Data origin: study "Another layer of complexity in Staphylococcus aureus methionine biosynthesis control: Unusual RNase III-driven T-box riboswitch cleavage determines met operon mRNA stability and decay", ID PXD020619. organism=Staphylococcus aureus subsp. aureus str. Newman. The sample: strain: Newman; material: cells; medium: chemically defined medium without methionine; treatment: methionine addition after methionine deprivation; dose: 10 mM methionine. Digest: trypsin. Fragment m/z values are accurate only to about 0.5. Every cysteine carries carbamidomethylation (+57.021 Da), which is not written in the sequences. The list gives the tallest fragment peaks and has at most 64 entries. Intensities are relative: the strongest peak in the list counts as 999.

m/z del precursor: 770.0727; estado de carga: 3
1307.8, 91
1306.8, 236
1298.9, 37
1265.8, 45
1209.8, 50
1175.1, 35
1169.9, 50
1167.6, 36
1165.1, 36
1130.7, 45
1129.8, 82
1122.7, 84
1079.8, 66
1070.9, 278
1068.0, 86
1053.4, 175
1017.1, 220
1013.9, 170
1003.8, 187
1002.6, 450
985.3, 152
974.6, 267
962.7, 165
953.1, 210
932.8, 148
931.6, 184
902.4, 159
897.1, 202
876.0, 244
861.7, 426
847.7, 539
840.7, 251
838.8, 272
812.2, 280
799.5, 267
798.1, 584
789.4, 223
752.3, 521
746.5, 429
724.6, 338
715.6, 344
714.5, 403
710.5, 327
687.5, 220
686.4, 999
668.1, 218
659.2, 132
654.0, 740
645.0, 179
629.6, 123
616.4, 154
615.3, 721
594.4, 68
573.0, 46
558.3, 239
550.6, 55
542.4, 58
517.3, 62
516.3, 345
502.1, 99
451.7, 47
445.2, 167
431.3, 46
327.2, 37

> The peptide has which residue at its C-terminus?
Arginine, i.e. R.

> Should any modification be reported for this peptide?
The answer is no.

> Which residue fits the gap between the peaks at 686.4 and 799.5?
The match is leucine or isoleucine (L/I): gap 113.1, residue mass 113.1.

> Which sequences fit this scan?
APNGWILHIPSCYLGIAQAAR, 0.99

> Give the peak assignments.
y4+ or b8++ (445.2); b9++ (502.1); y5+ (516.3); y5+ 13C (517.3); b10++ (550.6); y12-H2O++ (645.0); y12++ (654.0); y7+ (686.4); y7+ 13C (687.5); y13++ (710.5); y19+++ (714.5); y20+++ or b13-H2O++ (746.5); y8+ (799.5); b14++ (812.2); b15++ (840.7); b16++ (897.1); y9+ (962.7); a9+ (974.6); y17++ (985.3); b9+ (1002.6); b9+ 13C (1003.8); y18++ (1013.9); b20++ (1068.0); y19++ (1070.9); y10+ (1122.7); y12+ (1306.8); y12+ 13C (1307.8)